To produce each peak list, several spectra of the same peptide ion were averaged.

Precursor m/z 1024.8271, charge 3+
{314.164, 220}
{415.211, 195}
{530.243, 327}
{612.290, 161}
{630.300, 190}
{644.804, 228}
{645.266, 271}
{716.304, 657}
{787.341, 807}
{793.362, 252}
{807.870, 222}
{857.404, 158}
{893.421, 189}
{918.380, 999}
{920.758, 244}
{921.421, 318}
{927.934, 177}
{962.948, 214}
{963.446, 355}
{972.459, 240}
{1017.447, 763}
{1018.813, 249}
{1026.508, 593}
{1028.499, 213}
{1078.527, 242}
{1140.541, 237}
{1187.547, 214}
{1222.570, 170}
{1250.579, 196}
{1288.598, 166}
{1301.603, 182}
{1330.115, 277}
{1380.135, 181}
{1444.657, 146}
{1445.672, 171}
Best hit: AIETGTGYGAWLHGEAVATGIVMAADMSHR (99%)
Mods: none | Bond coverage: 17 of 29 | Residues the ladder does not order: A1-I2, G5-T6, G9-A10, W11-A16, G20-I21, M27-R30
Fragment matches:
918.38  y8+
787.34  y7+
1017.45  y9+
716.30  y6+
963.45  y28+++
530.24  y4+
921.42  b10+
645.27  y5+
793.36  b8+
1018.81  precursor-H2O+++
1140.54  y22++
644.80  y12++
807.87  b16++
314.16  b3+
1187.55  y11+
962.95  b20-H2O++
1028.50  b21++
1250.58  y24++
415.21  b4+
630.30  b7+
893.42  a10+
1380.14  y27++
1288.60  y12+
612.29  b7-H2O+
857.40  b17++
1444.66  y28++

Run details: This sample is of Zea mays origin. Ion dissociation was performed by CID.